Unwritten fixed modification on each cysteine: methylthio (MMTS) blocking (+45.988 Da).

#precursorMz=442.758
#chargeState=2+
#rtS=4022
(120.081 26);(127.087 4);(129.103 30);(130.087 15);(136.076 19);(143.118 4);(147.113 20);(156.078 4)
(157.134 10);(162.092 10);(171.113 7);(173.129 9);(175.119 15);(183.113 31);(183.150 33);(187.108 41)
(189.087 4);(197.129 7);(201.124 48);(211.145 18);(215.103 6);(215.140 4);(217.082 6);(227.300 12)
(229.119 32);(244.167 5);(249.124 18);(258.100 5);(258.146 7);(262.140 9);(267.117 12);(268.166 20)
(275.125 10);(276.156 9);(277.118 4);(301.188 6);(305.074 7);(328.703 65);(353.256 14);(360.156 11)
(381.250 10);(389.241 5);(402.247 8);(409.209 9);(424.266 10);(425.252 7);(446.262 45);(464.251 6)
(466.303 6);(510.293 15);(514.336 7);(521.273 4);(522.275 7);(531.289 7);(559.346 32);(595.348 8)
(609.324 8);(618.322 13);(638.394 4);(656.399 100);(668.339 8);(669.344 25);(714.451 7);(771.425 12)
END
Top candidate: LDPLGLEK 99%
Mods: none; Elemental formula: C40H69N9O13; Backbone bonds with an ion: 7 of 7; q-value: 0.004; Precursor neutral mass: 883.501 Da; Order not fixed by the main ion series: none
Assignments:
y6 656.40
y6²⁺ 328.70
a2 201.12
y4 446.26
PL-CO internal 183.15
y5 559.35
b2 229.12
y1-H2O 129.10
PLG internal 268.17
y1 147.11
PL internal 211.15
y1-NH3 130.09
PLGLE internal 510.29
y7 771.43
PLGL internal 381.25
y2 276.16
LG internal 171.11
y2-H2O 258.15
y3 389.24
LG-CO internal 143.12
y6-H2O 638.39

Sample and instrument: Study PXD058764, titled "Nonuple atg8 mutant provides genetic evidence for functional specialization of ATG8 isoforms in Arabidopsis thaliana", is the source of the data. Sampled organism(s): Arabidopsis thaliana. Sample conditions: strain: Col-0; material: seedlings, 7-day-old; extract: streptavidin pull-down of biotinylated proteins, on-bead trypsin digest. Proteins were proteolysed with trypsin. MS instrument: Orbitrap Exploris 480 | fragmentation: HCD.